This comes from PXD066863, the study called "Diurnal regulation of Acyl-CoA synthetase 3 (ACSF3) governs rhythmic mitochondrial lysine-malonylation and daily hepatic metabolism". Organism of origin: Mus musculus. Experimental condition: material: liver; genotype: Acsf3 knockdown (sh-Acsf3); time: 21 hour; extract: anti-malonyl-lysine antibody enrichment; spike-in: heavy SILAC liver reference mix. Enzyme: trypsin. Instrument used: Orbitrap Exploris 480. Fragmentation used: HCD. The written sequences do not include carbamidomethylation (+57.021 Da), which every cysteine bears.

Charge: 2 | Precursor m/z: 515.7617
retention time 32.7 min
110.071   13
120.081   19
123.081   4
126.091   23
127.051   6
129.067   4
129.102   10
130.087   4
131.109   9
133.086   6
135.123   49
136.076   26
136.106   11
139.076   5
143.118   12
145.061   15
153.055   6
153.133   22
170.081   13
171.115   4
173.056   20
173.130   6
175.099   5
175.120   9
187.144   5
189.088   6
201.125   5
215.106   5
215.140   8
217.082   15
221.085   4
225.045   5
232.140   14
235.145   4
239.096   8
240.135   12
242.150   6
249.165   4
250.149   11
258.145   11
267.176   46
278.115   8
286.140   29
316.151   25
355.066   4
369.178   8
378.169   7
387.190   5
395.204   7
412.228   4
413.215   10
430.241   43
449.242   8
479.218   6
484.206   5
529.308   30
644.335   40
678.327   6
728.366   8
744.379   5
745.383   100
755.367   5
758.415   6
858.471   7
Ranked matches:
1. DGLTDVYNK(+6.02) (0.99)
Modified residues: a heavy SILAC label on K9 | Precursor error: +1.4 ppm | Bond coverage: 7 of 8 | Source protein: Acetyl-CoA acetyltransferase, mitochondrial (Acat1, Q8QZT1) | Residues: 179-187
Assignments:
110.071   13 n/a
120.081   19 n/a
123.081   4 n/a
126.091   23 n/a
127.051   6 n/a
129.067   4 n/a
129.102   10 n/a
130.087   4 n/a
131.109   9 n/a
133.086   6 n/a
135.123   49 y1-H2O
136.076   26 imm Y
136.106   11 y1-NH3
139.076   5 n/a
143.118   12 internal GL-CO
145.061   15 a2
153.055   6 n/a
153.133   22 y1
170.081   13 n/a
171.115   4 internal GL
173.056   20 b2
173.130   6 n/a
175.099   5 n/a
175.120   9 n/a
187.144   5 internal LT-CO
189.088   6 internal TD-CO
201.125   5 n/a
215.106   5 n/a
215.140   8 internal LT
217.082   15 internal TD
221.085   4 n/a
225.045   5 n/a
232.140   14 n/a
235.145   4 n/a
239.096   8 n/a
240.135   12 n/a
242.150   6 n/a
249.165   4 y2-H2O
250.149   11 y2-NH3
258.145   11 a3
267.176   46 y2
278.115   8 internal YN
286.140   29 b3
316.151   25 internal TDV
355.066   4 n/a
369.178   8 b4-H2O
378.169   7 internal DVY
387.190   5 b4
395.204   7 n/a
412.228   4 y3-H2O
413.215   10 y3-NH3
430.241   43 y3
449.242   8 y8-H2O++
479.218   6 internal TDVY
484.206   5 b5-H2O
529.308   30 y4
644.335   40 y5
678.327   6 n/a
728.366   8 n/a
744.379   5 n/a
745.383   100 y6
755.367   5 n/a
758.415   6 n/a
858.471   7 y7